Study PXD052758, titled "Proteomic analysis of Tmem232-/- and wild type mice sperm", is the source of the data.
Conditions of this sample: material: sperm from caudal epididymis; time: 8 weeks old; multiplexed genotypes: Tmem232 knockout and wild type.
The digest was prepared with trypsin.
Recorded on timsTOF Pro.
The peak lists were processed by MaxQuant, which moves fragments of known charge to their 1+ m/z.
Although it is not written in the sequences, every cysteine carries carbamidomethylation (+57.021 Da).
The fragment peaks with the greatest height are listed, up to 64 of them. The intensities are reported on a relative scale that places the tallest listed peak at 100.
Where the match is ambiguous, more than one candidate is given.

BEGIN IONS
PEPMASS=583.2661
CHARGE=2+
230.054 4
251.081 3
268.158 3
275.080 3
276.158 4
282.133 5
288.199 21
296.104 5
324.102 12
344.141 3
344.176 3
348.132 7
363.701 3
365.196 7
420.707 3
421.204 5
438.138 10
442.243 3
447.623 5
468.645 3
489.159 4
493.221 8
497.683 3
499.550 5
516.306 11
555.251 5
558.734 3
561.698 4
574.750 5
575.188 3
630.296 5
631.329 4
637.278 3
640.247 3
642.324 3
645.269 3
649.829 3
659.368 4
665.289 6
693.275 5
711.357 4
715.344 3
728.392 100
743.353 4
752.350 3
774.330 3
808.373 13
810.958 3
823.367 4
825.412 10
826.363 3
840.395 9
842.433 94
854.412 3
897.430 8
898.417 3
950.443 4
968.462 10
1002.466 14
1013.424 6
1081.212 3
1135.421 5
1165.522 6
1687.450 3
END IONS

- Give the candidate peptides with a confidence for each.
  YCNPDLDLR
Confidence: confident

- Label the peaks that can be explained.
  y6 728.392
y7 842.433
y2 288.199
y8 1002.466
b2 324.102
y4 516.306
b3 438.138
y7-NH3 825.412
y8-NH3++ 493.221
prec 1165.522
a2 296.104
prec-NH3++ 574.750
y5 631.329
y6-NH3 711.357
internal-CN 275.080
internal-DLD 344.141

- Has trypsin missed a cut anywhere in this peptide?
  Missed sites: 0.

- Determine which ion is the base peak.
  The signal at m/z 728.392 corresponds to y6, namely the last 6 residues (PDLDLR), charge 1+.

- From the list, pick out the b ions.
  b2 and b3.